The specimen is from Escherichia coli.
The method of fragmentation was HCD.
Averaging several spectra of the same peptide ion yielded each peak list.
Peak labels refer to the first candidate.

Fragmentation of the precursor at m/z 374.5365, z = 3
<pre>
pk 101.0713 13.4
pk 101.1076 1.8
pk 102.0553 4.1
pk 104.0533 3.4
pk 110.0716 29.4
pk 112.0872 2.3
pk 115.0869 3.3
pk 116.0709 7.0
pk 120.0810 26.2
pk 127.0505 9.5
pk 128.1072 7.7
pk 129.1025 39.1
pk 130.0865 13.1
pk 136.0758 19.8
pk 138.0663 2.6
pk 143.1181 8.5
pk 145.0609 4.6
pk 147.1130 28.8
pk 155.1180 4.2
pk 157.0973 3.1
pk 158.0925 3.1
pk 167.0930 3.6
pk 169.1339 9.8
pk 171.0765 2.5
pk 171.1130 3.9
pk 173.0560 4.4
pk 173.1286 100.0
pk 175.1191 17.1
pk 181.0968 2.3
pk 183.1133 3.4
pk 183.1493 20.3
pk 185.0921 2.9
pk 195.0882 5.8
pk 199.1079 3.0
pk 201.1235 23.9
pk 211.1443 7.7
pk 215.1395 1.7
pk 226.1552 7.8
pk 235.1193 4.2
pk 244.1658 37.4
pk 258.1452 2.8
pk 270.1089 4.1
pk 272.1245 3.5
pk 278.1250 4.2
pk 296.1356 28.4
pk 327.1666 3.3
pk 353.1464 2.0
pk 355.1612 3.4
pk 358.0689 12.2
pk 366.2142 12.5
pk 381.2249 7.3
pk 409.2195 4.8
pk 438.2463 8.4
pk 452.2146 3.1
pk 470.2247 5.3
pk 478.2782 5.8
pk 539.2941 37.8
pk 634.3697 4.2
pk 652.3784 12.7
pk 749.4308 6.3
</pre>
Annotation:
147.1130: y1+
244.1658: y2+
381.2249: y3+
438.2463: y4+
539.2941: y5+
652.3784: y6+
749.4308: y7+
201.1235: b2+
258.1452: b3+
470.2247: b5+
129.1025: y1-H2O+
130.0865: y1-NH3+
226.1552: y2-H2O+
634.3697: y6-H2O+
366.2142: y7-H2O++
183.1133: b2-H2O+
355.1612: b4-H2O+
452.2146: b5-H2O+
173.1286: a2+
145.0609: int. GD-CO
157.0973: int. VG
167.0930: int. GH-CO
173.0560: int. GD
183.1493: int. PL-CO
195.0882: int. GH
211.1443: int. PL
215.1395: int. LT
235.1193: int. HP
270.1089: int. GDP
272.1245: int. VGD
278.1250: int. TGH-H2O
296.1356: int. TGH
409.2195: int. LTGH
101.1076: K immonium
110.0716: H immonium
Likeliest peptide: TVGDPLTGHPK
Match probability: 99%
Also possible: -
Modified residues: none
Formula: C49H80N14O16
Calculated mass: 1120.5877 Da
Backbone bonds with an ion: 9 of 10
Protein match: Gamma-aminobutyraldehyde dehydrogenase (patD, P77674)
Protein positions: 206-216
Organism: Escherichia coli